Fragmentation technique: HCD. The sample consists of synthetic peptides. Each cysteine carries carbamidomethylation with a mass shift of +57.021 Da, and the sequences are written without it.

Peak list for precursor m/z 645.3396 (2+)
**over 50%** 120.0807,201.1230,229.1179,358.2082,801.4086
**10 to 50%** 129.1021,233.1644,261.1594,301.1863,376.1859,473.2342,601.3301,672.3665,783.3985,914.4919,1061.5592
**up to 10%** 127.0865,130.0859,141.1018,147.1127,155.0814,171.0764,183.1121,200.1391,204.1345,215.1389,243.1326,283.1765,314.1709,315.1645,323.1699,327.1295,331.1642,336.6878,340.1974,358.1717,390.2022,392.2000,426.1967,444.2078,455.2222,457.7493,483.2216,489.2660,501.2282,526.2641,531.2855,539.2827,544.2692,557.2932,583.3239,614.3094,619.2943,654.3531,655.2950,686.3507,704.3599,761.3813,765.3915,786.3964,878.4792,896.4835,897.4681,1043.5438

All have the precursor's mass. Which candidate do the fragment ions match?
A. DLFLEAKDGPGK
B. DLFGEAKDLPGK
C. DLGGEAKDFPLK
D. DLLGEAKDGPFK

A
b and y ions that find a matching peak: 16 for A, 10 for B, 4 for C and 4 for D.

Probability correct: 0.99
Matched peaks:
mz,ion
120.0807,imm(F)
127.0865,internal-GP-CO
129.1021,y1-H2O
130.0859,y1-NH3
147.1127,y1
155.0814,internal-GP
200.1391,internal-AK
201.1230,a2
204.1345,y2
215.1389,internal-LE-CO
229.1179,b2
233.1644,internal-LF-CO
243.1326,internal-LE
261.1594,internal-LF
283.1765,y3-H2O
301.1863,y3
314.1709,internal-LEA
315.1645,internal-AKD
327.1295,internal-DGPG
336.6878,y7²⁺
340.1974,y4-H2O
358.1717,b3-H2O
358.2082,y4
376.1859,b3
390.2022,internal-FLE
392.2000,y8-H2O²⁺
444.2078,internal-EAKD
455.2222,y5-H2O
457.7493,y9²⁺
473.2342,y5
489.2660,b4
531.2855,y10²⁺
583.3239,y6-H2O
601.3301,y6
654.3531,y7-H2O
672.3665,y7
783.3985,y8-H2O
801.4086,y8
896.4835,y9-H2O
897.4681,y9-NH3
914.4919,y9
1043.5438,y10-H2O
1061.5592,y10